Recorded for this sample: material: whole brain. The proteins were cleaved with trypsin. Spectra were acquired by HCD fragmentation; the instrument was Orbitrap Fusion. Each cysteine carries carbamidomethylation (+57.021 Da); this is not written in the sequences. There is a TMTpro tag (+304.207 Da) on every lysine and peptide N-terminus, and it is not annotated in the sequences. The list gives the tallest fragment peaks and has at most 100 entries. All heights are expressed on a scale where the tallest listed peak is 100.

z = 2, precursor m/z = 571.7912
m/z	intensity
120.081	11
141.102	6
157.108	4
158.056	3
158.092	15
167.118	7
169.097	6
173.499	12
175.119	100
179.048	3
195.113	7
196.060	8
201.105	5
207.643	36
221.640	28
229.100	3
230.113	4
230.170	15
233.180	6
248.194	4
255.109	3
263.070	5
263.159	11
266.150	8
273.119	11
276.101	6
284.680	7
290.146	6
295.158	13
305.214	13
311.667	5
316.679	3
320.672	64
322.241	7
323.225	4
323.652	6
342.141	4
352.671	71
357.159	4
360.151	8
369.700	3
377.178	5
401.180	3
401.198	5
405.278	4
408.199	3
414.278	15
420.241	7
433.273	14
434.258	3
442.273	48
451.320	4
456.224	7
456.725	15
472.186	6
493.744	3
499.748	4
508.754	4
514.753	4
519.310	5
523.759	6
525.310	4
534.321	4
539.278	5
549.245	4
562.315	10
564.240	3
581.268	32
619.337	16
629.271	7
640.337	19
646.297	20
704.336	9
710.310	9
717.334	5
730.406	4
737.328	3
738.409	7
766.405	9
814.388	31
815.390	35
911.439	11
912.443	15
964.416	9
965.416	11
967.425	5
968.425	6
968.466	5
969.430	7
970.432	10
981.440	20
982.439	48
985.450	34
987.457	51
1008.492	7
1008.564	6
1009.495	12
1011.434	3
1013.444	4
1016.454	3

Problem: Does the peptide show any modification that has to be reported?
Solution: None.

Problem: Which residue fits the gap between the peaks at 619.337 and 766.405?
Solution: Gap of 147.068 observed, consistent with residue mass 147.068 for phenylalanine (F).

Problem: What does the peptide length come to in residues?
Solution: Residue count: 7.

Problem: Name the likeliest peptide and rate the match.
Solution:
1. QEGFSDR (99%)

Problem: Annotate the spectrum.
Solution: 175.119 y1, 290.146 y2, 377.178 y3, 581.268 y5, 710.310 y6, 433.273 b1, 562.315 b2, 619.337 b3, 766.405 b4, 968.466 b6, 157.108 y1-18, 158.092 y1-17, 273.119 y2-17, 360.151 y3-17, 564.240 y5-17, 405.278 a1, 534.321 a2, 738.409 a4, 120.081 F immonium, 305.214 intact tag
Further peaks fit a co-eluting peptide: HM[Oxidation]DPPPAPMQDR [z=3] - 549.245 y4, 646.297 y5, 704.336 b3, 717.334 y6, 814.388 y7, 911.439 y8, 1008.492 y9